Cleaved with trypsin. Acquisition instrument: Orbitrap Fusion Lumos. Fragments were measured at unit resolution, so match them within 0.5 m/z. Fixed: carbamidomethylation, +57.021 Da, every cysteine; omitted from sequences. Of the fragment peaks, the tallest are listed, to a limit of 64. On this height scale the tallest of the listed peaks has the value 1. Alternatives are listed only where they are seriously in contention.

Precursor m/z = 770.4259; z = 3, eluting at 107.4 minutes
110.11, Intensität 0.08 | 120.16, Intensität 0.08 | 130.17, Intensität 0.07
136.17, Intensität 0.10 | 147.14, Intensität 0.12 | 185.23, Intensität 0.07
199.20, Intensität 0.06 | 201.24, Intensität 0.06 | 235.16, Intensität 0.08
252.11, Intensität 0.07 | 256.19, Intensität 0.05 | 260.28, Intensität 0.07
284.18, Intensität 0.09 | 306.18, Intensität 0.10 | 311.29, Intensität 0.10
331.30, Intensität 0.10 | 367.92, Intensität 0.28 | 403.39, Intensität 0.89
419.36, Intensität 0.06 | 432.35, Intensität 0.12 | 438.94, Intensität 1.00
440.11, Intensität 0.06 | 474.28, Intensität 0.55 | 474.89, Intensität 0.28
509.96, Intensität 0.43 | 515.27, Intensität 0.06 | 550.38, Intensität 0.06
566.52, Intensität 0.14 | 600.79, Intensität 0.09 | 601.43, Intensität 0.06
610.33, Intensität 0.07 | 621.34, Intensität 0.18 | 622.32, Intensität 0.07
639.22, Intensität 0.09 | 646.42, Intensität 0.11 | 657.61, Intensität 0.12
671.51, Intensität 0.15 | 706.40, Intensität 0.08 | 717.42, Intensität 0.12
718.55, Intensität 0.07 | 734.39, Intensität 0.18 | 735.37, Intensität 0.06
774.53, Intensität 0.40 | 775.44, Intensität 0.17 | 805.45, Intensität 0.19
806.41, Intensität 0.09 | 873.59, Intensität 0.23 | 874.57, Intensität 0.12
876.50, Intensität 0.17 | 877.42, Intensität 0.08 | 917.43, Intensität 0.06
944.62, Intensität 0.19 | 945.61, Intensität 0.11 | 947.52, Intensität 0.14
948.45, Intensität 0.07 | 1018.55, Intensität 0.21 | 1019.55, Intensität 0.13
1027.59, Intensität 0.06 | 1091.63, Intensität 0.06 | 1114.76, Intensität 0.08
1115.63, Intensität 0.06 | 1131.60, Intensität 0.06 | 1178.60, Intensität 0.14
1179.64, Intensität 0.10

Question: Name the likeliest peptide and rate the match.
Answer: HNIANALAAAALSM[Oxidation]AVGATLTAIK, probability 0.99

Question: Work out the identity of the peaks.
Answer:
130.17,y1-NH3+
147.14,y1+
235.16,b2-NH3+
252.11,b2+
260.28,y2+
311.29,b6++
331.30,y3+
367.92,b7++
403.39,b8++
432.35,y4+
438.94,b9++
474.28,b10++
509.96,b11++
550.38,b5+
566.52,b12++
600.79,b13-H2O++
610.33,b13++
621.34,b6+
622.32,b6+ isotope
646.42,y6+
706.40,a7+
734.39,b7+
735.37,b7+ isotope
774.53,y8+
775.44,y8+ isotope
805.45,b8+
806.41,b8+ isotope
873.59,y9+
874.57,y9+ isotope
876.50,b9+
877.42,b9+ isotope
944.62,y10+
945.61,y10+ isotope
947.52,b10+
948.45,b10+ isotope
1018.55,b11+
1019.55,b11+ isotope
1091.63,y11+
1131.60,b12+
1178.60,y12+
1179.64,y12+ isotope

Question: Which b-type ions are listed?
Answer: b2, b5, b6, b7, b8, b9, b10, b11, b12 and b13.